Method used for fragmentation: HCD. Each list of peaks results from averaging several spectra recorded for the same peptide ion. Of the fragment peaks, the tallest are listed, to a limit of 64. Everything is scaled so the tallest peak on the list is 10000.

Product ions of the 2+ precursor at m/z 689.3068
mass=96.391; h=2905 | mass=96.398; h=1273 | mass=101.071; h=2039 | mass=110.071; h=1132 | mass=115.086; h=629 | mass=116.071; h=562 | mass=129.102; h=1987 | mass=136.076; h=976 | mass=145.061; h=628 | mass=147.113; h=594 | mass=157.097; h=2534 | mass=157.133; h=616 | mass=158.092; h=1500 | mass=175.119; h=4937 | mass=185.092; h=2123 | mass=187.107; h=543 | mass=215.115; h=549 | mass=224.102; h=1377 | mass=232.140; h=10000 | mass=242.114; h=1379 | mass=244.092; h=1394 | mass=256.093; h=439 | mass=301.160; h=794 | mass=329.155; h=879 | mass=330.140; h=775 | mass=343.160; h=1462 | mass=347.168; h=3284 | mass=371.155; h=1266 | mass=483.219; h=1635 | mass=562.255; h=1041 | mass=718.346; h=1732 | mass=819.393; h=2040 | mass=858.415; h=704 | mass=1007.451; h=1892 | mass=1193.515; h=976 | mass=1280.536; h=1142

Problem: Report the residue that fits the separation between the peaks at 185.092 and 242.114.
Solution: Observed difference: 57.022. Matching residue: glycine (G). Residue mass: 57.021.

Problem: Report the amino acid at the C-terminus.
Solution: Arginine, R.

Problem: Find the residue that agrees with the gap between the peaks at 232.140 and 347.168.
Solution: Between the peaks lies a gap of 115.028, matching asparagine (N) with deamidation, for which the residue mass is 115.027.

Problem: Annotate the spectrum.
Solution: [(175.12, "y(1)"), (232.14, "y(2)"), (347.17, "y(3)"), (562.26, "y(5)"), (718.35, "y(7)"), (819.39, "y(8)"), (1007.45, "y(10)"), (1193.52, "y(12)"), (1280.54, "y(13)"), (185.09, "b(2)"), (242.11, "b(3)"), (371.16, "b(4)"), (158.09, "y(1)-NH3"), (215.12, "y(2)-NH3"), (329.16, "y(3)-H2O"), (330.14, "y(3)-NH3"), (224.10, "b(3)-H2O"), (157.10, "a(2)"), (343.16, "a(4)"), (145.06, "int SG"), (244.09, "int GEG")]

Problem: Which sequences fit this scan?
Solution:
1) PSGEGMTGVTNN(deam)GR, firm, 99%